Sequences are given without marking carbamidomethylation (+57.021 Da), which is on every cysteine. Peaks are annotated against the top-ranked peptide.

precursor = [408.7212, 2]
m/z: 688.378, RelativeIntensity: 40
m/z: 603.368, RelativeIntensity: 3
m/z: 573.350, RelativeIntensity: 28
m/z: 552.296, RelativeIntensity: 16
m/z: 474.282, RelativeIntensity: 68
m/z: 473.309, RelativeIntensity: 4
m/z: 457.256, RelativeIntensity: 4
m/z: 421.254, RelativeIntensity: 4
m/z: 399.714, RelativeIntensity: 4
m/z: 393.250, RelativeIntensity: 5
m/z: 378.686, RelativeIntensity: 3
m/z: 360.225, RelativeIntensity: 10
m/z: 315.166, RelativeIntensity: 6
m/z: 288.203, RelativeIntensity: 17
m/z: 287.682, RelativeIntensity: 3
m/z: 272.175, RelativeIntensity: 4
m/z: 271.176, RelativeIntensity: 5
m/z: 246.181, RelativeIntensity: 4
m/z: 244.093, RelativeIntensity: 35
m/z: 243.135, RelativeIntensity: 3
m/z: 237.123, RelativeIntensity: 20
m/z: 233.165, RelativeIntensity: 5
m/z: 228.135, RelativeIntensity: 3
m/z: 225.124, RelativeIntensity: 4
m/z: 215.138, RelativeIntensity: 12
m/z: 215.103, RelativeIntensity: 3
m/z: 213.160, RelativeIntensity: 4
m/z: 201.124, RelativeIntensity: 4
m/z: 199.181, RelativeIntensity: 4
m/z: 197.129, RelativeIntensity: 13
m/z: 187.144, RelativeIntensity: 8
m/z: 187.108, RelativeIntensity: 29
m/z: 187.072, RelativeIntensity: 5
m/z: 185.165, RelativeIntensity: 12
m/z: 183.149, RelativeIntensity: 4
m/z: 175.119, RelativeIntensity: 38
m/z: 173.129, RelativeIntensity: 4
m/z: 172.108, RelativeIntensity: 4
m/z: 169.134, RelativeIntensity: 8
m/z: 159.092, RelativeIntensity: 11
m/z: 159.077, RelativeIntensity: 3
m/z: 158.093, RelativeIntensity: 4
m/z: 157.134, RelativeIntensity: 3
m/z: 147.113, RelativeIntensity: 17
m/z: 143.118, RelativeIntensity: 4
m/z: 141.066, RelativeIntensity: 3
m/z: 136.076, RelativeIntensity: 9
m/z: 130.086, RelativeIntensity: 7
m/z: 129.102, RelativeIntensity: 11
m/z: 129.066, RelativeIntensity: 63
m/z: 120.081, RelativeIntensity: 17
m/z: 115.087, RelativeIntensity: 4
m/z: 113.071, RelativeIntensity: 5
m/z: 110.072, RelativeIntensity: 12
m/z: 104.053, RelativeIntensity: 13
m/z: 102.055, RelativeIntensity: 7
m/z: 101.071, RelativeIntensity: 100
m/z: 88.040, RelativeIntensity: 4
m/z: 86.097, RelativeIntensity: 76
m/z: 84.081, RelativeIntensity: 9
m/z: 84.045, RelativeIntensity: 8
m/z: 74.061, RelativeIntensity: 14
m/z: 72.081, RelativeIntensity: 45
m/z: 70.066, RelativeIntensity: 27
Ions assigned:
ion	m/z
imm. V	72.081
imm. L/I	86.097
imm. D	88.040
a2	101.071
b2	129.066
y1-17	158.093
int(AD-28)	159.077
imm. W	159.092
y1	175.119
int(AD)	187.072
int(DV-28)	187.108
int(DV)	215.103
b3	244.093
y2-17	271.176
y2	288.203
precursor-18(2+)	399.714
y3-17	457.256
y3	474.282
y4	573.350
y5	688.378
Candidate sequences: {"GADVWLR": "98%"}
PTMs: none | Molecular formula: C37H57N11O10 | Monoisotopic mass: 815.4290 Da | Bond coverage: 5 of 6 | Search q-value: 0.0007 | Protein: MxaH protein (F7D13_08060, A0ABX6EJF0) | Measured neutral mass: 815.428 Da | Order taken from the database: G1-A2

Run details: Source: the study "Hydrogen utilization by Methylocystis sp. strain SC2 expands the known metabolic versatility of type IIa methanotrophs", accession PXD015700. Taxonomy: Methylocystis hydrogenophila. Digested with trypsin. The peptides were measured on Q Exactive.